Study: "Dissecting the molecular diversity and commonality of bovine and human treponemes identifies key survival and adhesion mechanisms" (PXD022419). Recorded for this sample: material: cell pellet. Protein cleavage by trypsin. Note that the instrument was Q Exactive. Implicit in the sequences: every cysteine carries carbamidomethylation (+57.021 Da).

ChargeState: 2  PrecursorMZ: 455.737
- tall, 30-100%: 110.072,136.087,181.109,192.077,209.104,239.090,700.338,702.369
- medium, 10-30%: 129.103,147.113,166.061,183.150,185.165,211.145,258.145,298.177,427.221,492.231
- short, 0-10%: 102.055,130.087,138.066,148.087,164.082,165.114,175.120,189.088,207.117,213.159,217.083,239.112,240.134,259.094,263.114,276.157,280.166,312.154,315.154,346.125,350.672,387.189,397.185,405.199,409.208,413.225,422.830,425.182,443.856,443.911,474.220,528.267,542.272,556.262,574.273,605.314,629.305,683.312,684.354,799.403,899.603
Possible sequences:
1) AHPLSEEK: very strong
Cleavages seen: 6 of 7; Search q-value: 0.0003; From protein: Uncharacterized protein (FUT82_10420, A0A0B7GTD6); Location: 171-178; Neutral mass: 909.459 Da; Stretches of unproven order: A1-H2
Ion assignments:
102.055 → immonium E
110.072 → immonium H
129.103 → y_1-18
130.087 → y_1-17
147.113 → y_1
181.109 → a_2
183.150 → PL-28 internal
189.088 → SE-28 internal
209.104 → b_2
211.145 → PL internal
217.083 → SE internal
258.145 → y_2-18
259.094 → EE internal
276.157 → y_2
280.166 → PLS-18 internal
298.177 → PLS internal
346.125 → SEE internal
387.189 → y_3-18
405.199 → y_3
427.221 → PLSE internal
474.220 → y_4-18
492.231 → y_4
556.262 → PLSEE internal
605.314 → y_5
684.354 → y_6-18
702.369 → y_6